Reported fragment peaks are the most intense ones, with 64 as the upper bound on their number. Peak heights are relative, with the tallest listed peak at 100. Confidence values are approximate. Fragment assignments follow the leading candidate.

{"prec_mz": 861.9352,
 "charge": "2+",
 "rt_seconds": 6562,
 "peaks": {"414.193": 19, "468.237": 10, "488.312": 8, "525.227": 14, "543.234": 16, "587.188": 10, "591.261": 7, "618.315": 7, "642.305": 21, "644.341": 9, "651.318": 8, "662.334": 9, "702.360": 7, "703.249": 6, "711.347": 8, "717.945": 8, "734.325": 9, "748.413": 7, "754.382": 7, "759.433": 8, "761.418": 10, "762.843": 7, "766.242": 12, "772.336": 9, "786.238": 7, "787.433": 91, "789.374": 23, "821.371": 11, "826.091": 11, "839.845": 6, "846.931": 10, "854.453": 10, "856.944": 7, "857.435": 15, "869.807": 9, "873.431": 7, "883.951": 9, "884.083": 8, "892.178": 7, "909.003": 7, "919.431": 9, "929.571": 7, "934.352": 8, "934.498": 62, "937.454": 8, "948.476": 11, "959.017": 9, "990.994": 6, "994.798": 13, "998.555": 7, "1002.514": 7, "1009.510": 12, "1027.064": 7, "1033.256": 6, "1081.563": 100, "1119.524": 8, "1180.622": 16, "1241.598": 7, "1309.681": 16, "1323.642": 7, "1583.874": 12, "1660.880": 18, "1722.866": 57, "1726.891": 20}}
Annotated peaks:
- b4, 414.193
- y4, 488.312
- b5-H2O, 525.227
- b5, 543.234
- b6, 642.305
- b7-NH3, 772.336
- y7, 787.433
- b7, 789.374
- b8-NH3, 919.431
- y8, 934.498
- y9, 1081.563
- y10, 1180.622
- y11, 1309.681
- precursor, 1722.866
Rank 1: EGVQEVFFPSDLSLR, 90%
Mass error: -3.8 ppm
Share of listed intensity explained: 51%
Bonds covered: 6 of 14
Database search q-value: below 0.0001
From protein: Grainyhead-like protein 1 homolog (GRHL1, Q9NZI5)
Position in protein: 219-233
Organism: Homo sapiens
Residues the ladder does not order: E1-Q4, P9-D11, L12-R15

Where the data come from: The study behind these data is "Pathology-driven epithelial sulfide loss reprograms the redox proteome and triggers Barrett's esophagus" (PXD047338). Sampled organism(s): Homo sapiens. Sample conditions: material: esophageal biopsy. Protease for the digest: trypsin. MS instrument: timsTOF Pro 2.